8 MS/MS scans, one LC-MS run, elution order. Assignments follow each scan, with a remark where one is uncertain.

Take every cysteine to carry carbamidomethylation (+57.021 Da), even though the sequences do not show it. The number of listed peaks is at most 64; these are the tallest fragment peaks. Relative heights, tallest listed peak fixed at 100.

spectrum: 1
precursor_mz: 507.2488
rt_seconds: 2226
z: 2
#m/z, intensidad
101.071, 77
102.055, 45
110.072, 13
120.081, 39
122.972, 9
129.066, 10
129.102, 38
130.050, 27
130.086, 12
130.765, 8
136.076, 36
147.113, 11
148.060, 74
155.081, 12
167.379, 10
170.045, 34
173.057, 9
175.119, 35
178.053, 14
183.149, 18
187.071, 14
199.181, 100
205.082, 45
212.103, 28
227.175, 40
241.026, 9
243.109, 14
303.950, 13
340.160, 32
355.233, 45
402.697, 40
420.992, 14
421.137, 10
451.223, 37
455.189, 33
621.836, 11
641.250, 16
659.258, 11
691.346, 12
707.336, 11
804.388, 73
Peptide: LIQPNQDGE 98%
Precursor error: +0.5 ppm; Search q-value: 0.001
Labelled peaks: 148.060 = y1; 205.082 = y2; 659.258 = y6; 227.175 = b2; 355.233 = b3; 130.050 = y1-H2O; 187.071 = y2-H2O; 641.250 = y6-H2O; 199.181 = a2; 340.160 = internal-QPN; 455.189 = internal-PNQD; 101.071 = Imm-Q; 102.055 = Imm-E

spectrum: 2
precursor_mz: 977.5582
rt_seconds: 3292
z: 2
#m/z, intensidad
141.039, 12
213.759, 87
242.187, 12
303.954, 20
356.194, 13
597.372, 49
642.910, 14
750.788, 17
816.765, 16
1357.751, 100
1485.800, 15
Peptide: LKAGVGAPVTQVTLQSTQR 60%
Labelled peaks: 1357.751 = y12; 1485.800 = y14; 242.187 = b2; 597.372 = b7

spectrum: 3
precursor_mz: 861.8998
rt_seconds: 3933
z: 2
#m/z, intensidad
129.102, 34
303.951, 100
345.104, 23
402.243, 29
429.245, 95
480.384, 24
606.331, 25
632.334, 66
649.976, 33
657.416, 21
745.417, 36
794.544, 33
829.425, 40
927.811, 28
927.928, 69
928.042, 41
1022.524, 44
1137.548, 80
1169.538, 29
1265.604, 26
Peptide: KWQGETQEFCPNAK 60%
Labelled peaks: 429.245 = y4; 129.102 = y1-H2O

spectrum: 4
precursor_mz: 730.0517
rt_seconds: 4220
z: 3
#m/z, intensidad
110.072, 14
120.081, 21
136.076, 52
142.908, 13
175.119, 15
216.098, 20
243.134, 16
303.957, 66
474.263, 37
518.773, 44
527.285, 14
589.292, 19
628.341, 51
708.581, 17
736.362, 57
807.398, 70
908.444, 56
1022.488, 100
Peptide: LRKDDPLTNLNTAFDVAER 99%
Precursor error: +2.2 ppm; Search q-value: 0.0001
Labelled peaks: 175.119 = y1; 474.263 = y4; 589.292 = y5; 736.362 = y6; 807.398 = y7; 908.444 = y8; 1022.488 = y9; 628.341 = b5; 527.285 = b9^2+; 518.773 = b9-NH3^2+; 216.098 = internal-TN; 120.081 = Imm-F

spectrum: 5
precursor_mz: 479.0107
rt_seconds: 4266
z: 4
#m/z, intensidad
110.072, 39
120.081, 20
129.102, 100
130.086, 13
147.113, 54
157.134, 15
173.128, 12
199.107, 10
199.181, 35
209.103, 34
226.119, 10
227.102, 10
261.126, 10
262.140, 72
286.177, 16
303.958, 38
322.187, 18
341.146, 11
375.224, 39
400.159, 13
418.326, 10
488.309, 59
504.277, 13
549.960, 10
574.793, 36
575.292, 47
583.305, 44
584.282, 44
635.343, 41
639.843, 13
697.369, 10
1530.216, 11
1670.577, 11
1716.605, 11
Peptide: IAHFDLKPENIM(ox)LLDK 99%
Precursor error: +0.5 ppm; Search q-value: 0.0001
Labelled peaks: 147.113 = y1; 262.140 = y2; 375.224 = y3; 488.309 = y4; 635.343 = y5; 322.187 = b3; 584.282 = b5; 697.369 = b6; 583.305 = b10^2+; 639.843 = b11^2+; 129.102 = y1-H2O; 130.086 = y1-NH3; 574.793 = b10-NH3^2+; 157.134 = a2; 199.107 = internal-PE-CO; 209.103 = internal-AH; 227.102 = internal-PE; 261.126 = internal-IM(ox); 341.146 = internal-PEN; 400.159 = internal-HFD; 110.072 = Imm-H; 120.081 = Imm-F; 575.292 = b10-NH3^2+ isotope

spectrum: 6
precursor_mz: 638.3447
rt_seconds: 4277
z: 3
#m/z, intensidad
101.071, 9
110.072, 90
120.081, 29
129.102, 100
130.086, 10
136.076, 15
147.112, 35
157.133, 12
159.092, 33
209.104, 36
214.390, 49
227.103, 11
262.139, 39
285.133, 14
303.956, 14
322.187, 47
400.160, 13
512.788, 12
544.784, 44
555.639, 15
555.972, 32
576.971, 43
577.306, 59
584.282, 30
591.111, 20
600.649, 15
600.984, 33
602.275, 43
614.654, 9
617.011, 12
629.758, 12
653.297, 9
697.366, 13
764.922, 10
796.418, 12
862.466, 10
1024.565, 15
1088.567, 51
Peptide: IAHFDLKPENIM(ox)LLDK 90%
Precursor error: -0.3 ppm; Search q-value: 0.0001
Labelled peaks: 147.112 = y1; 262.139 = y2; 862.466 = y7; 1088.567 = y9; 544.784 = y9^2+; 796.418 = y13^2+; 576.971 = y14^3+; 600.649 = y15^3+; 322.187 = b3; 584.282 = b5; 697.366 = b6; 129.102 = y1-H2O; 130.086 = y1-NH3; 1024.565 = y9-CH4SO; 512.788 = y9-CH4SO^2+; 157.133 = a2; 617.011 = p-CH4SO^3+; 400.160 = internal-HFD; 110.072 = Imm-H; 120.081 = Imm-F; 577.306 = y14^3+ isotope

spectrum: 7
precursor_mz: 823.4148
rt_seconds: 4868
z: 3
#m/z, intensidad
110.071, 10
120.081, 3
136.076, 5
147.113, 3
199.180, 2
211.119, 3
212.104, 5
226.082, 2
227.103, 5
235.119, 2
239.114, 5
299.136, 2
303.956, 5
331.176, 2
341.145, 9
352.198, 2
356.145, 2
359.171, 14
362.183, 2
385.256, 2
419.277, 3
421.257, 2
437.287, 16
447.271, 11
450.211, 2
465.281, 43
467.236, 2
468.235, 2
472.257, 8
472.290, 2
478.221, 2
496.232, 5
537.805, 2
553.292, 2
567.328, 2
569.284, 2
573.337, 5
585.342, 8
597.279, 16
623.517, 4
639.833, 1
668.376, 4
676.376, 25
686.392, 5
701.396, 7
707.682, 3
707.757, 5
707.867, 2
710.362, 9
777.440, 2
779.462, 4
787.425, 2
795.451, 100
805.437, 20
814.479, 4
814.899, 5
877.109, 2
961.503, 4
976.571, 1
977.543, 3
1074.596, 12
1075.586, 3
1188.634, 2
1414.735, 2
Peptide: ENTPEELQLPENPYLQTSPLR 90%
Precursor error: -0.2 ppm; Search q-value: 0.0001
Labelled peaks: 385.256 = y3; 472.290 = y4; 573.337 = y5; 701.396 = y6; 814.479 = y7; 977.543 = y8; 1074.596 = y9; 537.805 = y9^2+; 1188.634 = y10; 1414.735 = y12; 707.867 = y12^2+; 226.082 = b2-H2O; 136.076 = Imm-Y

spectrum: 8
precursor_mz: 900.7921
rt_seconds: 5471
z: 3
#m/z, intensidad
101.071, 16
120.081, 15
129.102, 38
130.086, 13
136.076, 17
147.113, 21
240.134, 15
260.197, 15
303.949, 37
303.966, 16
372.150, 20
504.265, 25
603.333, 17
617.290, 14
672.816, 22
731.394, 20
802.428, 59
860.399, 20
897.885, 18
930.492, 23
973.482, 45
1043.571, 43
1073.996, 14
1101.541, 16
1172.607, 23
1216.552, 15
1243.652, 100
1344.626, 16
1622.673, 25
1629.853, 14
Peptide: KLDGETTDLQDQIAELQAQVDELK 99%
Precursor error: +1.6 ppm; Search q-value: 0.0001
Labelled peaks: 147.113 = y1; 260.197 = y2; 504.265 = y4; 603.333 = y5; 731.394 = y6; 802.428 = y7; 930.492 = y8; 1043.571 = y9; 1172.607 = y10; 1243.652 = y11; 860.399 = b8; 973.482 = b9; 1101.541 = b10; 1344.626 = b12; 672.816 = b12^2+; 129.102 = y1-H2O; 130.086 = y1-NH3; 372.150 = internal-QDQ; 101.071 = Imm-Q

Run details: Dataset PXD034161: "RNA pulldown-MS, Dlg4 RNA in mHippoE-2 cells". The analysed material came from Mus musculus. The study seeks RNA-binding proteins that prefer m6A-modified RNA, using a biotinylated RNA bait from a known m6A site in the Dlg4 (PSD-95) mRNA 3'-UTR. Lysates of a mouse hippocampal cell line were pulled down with m6A-RNA, unmodified A-RNA or no RNA, and the eluates were compared by proteomics. Experimental condition: strain: mHippoE-2; material: hippocampal cell line lysate; extract: RNA pulldown, streptavidin-agarose, biotin elution. Protein cleavage by trypsin. Instrument = Q Exactive HF.